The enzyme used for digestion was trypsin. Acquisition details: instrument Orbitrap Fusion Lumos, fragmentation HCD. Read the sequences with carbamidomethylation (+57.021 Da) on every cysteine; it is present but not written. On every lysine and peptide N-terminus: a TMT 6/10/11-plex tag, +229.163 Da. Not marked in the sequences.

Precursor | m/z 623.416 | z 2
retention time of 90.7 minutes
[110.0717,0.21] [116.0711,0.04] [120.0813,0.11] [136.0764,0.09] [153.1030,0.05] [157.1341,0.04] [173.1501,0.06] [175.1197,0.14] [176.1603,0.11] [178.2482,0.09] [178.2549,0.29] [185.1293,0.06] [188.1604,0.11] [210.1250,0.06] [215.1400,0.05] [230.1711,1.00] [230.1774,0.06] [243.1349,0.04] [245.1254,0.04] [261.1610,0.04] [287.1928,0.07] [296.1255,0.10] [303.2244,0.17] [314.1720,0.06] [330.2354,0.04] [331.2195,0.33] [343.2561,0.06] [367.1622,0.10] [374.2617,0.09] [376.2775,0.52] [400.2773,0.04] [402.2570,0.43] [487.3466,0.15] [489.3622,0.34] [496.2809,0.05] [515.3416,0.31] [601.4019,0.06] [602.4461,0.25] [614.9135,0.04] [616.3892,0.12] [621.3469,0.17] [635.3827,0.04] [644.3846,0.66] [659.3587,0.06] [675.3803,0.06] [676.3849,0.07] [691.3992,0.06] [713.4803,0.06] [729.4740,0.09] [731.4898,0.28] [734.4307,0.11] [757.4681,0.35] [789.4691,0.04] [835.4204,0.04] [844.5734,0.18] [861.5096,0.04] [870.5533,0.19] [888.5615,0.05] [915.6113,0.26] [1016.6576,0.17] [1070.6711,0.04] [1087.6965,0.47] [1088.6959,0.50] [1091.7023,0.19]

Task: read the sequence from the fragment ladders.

For precursor m/z 623.416 and charge 2+: neutral mass 1244.817 Da.

The y ions, taken from the C-terminus, build up from water plus a proton (19.018):
y1 376.2775: +357.2597 = K(+229.16)
y2 489.3622: +113.0847 = L/I
y3 602.4461: +113.0839 = L/I
y4 731.4898: +129.0437 = E
y5 844.5734: +113.0836 = L/I
y6 915.6113: +71.0379 = A
Subtracting the last y ion from MH+: 330.21 = T with the terminal +229.16

b series | from N-terminus | start H+ (1.007):
b1 331.2195: +330.2122 = T with the terminal +229.16
b2 402.2570: +71.0375 = A
b3 515.3416: +113.0846 = L/I
b4 644.3846: +129.0430 = E
b5 757.4681: +113.0835 = L/I
b6 870.5533: +113.0852 = L/I
Final b -> MH+ less water: 357.26 = K(+229.16)

For the matched peptide, TAIEILK, the calculated mass is 1244.811 Da. Caveat: nothing in these steps tells L from I.

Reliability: 99%
Fragment ions: 157.1341 internal AI-CO; 185.1293 internal AI; 215.1400 internal IE-CO; 230.1711 cleaved tag; 243.1349 internal IE; 303.2244 a1+; 314.1720 internal AIE; 331.2195 b1+; 374.2617 a2+; 376.2775 y1+; 402.2570 b2+; 487.3466 a3+; 489.3622 y2+; 515.3416 b3+; 602.4461 y3+; 616.3892 a4+; 644.3846 b4+; 713.4803 y4-H2O+; 729.4740 a5+; 731.4898 y4+; 757.4681 b5+; 844.5734 y5+; 870.5533 b6+; 915.6113 y6+